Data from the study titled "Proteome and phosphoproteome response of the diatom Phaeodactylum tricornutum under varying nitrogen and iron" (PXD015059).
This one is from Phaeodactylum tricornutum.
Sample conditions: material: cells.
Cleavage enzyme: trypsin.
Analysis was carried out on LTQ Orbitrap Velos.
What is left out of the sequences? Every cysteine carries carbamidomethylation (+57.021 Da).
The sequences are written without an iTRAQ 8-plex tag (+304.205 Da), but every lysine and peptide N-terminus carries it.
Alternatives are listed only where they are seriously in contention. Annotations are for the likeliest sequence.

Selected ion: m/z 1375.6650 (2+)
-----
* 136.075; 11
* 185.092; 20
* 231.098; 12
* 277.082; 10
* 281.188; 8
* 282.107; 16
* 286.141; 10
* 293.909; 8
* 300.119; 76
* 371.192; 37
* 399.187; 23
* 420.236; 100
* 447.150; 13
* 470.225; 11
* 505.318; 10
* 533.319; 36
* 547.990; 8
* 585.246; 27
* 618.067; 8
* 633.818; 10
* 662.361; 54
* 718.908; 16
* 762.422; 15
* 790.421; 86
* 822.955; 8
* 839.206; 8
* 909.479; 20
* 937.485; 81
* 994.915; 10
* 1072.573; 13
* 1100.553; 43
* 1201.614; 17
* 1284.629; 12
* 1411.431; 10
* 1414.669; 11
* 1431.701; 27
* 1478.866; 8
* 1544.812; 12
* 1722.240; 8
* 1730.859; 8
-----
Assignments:
420.236,b1 +D
533.319,b2 +I
662.361,b3 +E
790.421,b4 +Q
937.485,b5 +F
1100.553,b6 +Y
1201.614,b7 +T
1431.701,b9 +TE
1284.629,b8-H2O
1414.669,b9-NH3
505.318,a2
762.422,a4
185.092,int PS
231.098,int TE
277.082,int EM(+15.99)
282.107,int PSD-H2O
300.119,int PSD
371.192,int IEQ
399.187,int PSDV
447.150,int M(+15.99)PSD
470.225,int PSDVA
585.246,int PSDVAD
136.075,immonium Y
Top candidate: DIEQFYTTEITEM(+15.99)PSDVADLL
Estimated confidence: high
Modified residues: oxidation on M13
Molecular formula: C114[13C]7H188N25[15N]O44S
Mass error: -1.6 ppm
Matched intensity: 81%
Backbone bonds with an ion: 8 of 20
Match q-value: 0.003
Order not shown by the fragments: T8-E9, I10-L21